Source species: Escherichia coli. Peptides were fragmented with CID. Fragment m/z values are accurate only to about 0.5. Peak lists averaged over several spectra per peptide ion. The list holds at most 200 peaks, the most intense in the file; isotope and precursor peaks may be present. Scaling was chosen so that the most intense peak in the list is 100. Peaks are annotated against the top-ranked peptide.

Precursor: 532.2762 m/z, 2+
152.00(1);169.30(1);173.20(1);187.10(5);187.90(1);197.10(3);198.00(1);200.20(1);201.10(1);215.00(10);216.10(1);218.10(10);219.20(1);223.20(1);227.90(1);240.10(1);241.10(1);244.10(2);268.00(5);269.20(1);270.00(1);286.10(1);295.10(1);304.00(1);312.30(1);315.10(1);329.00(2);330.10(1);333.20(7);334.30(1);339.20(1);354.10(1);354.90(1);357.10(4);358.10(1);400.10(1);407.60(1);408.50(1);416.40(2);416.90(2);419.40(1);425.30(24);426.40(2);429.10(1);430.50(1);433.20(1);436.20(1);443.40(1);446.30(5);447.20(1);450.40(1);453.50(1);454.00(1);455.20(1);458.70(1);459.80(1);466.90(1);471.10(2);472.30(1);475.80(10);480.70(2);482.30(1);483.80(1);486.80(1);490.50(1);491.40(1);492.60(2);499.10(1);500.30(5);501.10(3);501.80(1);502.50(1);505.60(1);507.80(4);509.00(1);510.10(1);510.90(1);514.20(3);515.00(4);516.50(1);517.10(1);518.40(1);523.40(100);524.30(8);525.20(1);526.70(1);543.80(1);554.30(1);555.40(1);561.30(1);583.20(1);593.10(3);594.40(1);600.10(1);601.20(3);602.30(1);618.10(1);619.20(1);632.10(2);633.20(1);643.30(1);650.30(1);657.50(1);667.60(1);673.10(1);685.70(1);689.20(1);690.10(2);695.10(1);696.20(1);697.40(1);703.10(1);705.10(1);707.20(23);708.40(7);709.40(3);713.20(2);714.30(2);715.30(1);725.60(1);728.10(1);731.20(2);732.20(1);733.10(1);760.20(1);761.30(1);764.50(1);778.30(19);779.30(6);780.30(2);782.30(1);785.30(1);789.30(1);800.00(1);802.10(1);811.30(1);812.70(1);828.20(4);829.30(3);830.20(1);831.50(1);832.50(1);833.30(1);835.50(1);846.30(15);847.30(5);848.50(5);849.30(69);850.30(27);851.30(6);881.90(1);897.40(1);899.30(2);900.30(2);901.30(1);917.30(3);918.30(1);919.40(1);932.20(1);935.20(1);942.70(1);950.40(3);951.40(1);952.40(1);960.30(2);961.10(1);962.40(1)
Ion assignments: 218.10 [y2 +AK], 333.20 [y3 +D], 446.30 [y4 +L], 707.20 [y6 +NM[Oxidation]], 778.30 [y7 +A], 849.30 [y8 +A], 425.30 [y8++], 950.40 [y9 +T], 475.80 [y9++], 215.00 [b2 +LT], 357.10 [b4 +AA], 471.10 [b5 +N], 731.20 [b7 +M[Oxidation]L], 846.30 [b8 +D], 917.30 [b9 +A], 197.10 [b2-H2O], 268.00 [b3-H2O], 601.20 [b6-NH3], 713.20 [b7-H2O], 828.20 [b8-H2O], 900.30 [b9-NH3], 187.10 [a2], 523.40 [precursor-H2O++], 358.10 [b4 isotope], 447.20 [y4 isotope], 472.30 [b5 isotope], 602.30 [b6-NH3 isotope], 732.20 [b7 isotope], 779.30 [y7 isotope], 847.30 [b8 isotope], 850.30 [y8 isotope], 901.30 [b9-NH3 isotope], 918.30 [b9 isotope], 951.40 [y9 isotope]
Candidates, best first:
- LTAANM[Oxidation]LDAK: 0.99
Calculated monoisotopic mass: 1062.5379 Da
Share of listed intensity explained: 73%
Bonds covered: 9 of 9